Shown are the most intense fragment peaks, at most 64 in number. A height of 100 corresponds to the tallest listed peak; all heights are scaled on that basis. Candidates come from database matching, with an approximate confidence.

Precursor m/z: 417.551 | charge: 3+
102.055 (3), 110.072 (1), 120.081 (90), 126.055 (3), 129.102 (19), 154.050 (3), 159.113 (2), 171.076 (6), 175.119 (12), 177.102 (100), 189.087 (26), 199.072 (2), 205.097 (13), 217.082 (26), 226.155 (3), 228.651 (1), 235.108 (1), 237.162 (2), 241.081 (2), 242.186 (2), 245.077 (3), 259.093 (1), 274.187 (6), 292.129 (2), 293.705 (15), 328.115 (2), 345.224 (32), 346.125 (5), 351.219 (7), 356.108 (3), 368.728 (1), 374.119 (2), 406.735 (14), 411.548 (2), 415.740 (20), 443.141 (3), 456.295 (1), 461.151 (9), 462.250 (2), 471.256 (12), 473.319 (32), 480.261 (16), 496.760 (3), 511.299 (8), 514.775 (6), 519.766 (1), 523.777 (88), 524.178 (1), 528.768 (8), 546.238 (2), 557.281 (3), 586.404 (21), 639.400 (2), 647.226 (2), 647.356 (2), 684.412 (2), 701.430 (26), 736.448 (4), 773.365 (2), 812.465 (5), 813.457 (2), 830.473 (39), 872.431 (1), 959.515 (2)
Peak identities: 102.06 -> imm E, 120.08 -> imm F, 175.12 -> y1, 177.10 -> a2, 189.09 -> int. SE-CO, 199.07 -> int. SE-H2O, 205.10 -> b2, 217.08 -> int. SE, 228.65 -> y4-NH3++, 235.11 -> int. FS, 237.16 -> y4++, 241.08 -> int. EE-H2O, 242.19 -> int. LK, 245.08 -> int. ED, 259.09 -> int. EE, 274.19 -> y2, 292.13 -> b3, 293.71 -> y5++, 328.12 -> int. SEE-H2O, 345.22 -> y3, 346.13 -> int. SEE, 351.22 -> y6++, 356.11 -> int. EED-H2O, 374.12 -> int. EED, 406.74 -> y7-H2O++, 411.55 -> precursor-H2O+++, 415.74 -> y7++, 456.30 -> y4-NH3, 461.15 -> int. SEED, 471.26 -> y8-H2O++, 473.32 -> y4, 480.26 -> y8++, 514.78 -> y9-H2O++, 523.78 -> y9++, 586.40 -> y5, 647.23 -> b6-H2O, 701.43 -> y6, 812.47 -> y7-H2O, 830.47 -> y7, 959.52 -> y8
Top candidate: GFSEEDLKAVR
Conf.: near certain, 99%
Other contenders: none
Modified residues: none | Calculated monoisotopic mass: 1249.6303 Da | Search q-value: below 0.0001 | Neutral mass: 1249.631 Da | Order not fixed by the main ion series: G1-F2

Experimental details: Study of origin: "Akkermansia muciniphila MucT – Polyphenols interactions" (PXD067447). The material is from Akkermansia muciniphila ATCC BAA-835. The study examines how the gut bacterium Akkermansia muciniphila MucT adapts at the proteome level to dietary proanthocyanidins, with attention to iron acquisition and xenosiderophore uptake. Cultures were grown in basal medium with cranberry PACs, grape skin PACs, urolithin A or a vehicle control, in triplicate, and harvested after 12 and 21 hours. Recorded for this sample: strain: MucT (ATCC BAA-835); material: cells; medium: basal medium; treatment: vehicle control; time: 12 h. enzyme=trypsin. Fragmentation was carried out by HCD, with Orbitrap Exploris 480 as the instrument.